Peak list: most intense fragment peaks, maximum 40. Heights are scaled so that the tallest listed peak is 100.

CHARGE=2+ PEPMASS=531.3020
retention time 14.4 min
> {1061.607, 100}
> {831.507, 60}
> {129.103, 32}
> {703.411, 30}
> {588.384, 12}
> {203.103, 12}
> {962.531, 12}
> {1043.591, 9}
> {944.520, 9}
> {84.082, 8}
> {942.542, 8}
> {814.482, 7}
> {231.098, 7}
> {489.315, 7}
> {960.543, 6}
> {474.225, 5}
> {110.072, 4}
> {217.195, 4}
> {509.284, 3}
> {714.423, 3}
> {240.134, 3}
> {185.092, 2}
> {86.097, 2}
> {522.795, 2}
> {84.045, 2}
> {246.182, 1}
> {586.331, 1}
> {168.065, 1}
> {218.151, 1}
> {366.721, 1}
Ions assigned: 246.182 is y2 | 489.315 is y4 | 588.384 is y5 | 703.411 is y6 | 831.507 is y7 | 960.543 is y8 | 231.098 is b2 | 474.225 is b4 | 944.520 is b8 | 814.482 is y7-17 | 942.542 is y8-18 | 203.103 is a2 | 84.045 is immonium E-18 | 84.082 is immonium K-17
What it could be:
1. TEKDVSRKV - 99%
PTMs: none
Formula: C44H80N14O16
Mass error: +1.7 ppm
Matched intensity: 49%
Backbone bonds with an ion: 7 of 8
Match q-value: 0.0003
Protein match: Pre-mRNA cleavage complex 2 protein Pcf11 (PCF11, O94913)
Organism: Homo sapiens
Precursor neutral mass: 1060.589 Da

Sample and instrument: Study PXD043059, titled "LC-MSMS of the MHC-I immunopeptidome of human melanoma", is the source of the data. Species of origin: Homo sapiens. The sample: extract: MHC class I immunoprecipitated peptides. Data were acquired on peptides that had not been treated with a protease. Spectra from orbitrap.